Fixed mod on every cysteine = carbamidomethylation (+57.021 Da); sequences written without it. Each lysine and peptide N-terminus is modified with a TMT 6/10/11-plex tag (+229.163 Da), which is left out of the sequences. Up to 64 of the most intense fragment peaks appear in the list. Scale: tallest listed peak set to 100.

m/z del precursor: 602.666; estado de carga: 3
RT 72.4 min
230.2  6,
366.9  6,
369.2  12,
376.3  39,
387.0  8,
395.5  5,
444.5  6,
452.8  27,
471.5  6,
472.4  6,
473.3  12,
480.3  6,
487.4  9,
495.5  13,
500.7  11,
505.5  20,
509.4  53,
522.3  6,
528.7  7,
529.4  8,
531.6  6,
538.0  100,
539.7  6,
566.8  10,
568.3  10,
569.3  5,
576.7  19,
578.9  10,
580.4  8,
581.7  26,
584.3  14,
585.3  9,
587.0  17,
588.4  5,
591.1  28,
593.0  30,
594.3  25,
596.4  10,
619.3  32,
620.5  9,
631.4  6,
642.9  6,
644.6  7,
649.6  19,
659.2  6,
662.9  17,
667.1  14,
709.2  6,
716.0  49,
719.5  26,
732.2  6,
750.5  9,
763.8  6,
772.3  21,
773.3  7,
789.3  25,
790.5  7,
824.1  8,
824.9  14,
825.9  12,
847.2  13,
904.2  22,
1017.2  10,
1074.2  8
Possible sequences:
* CSELQGIGLNEK: very strong
Backbone bonds with an ion: 8 of 11; Source protein: Nesprin-2 (SYNE2, Q8WXH0); Location: 5586-5597; Species: Homo sapiens; Precursor neutral mass: 1804.976 Da
What each peak is: 538.0 is b8 2+; 509.4 is b7 2+; 716.0 is b11 2+; 376.3 is y1; 619.3 is y3; 452.8 is b6 2+; 719.5 is b4; 789.3 is y5; 594.3 is b9 2+; 505.5 is y2; 847.2 is b5; 620.5 is y3 iso1; 528.7 is b8-H2O 2+; 790.5 is y5 iso1; 480.3 is y7 2+; 732.2 is y4; 366.9 is y4 2+

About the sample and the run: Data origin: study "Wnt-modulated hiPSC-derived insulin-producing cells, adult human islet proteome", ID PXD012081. The sample is from Homo sapiens. The enzyme used for digestion was trypsin. Run on Orbitrap Fusion, fragmented with CID. Low-resolution MS/MS; allow 0.5 m/z on fragment masses.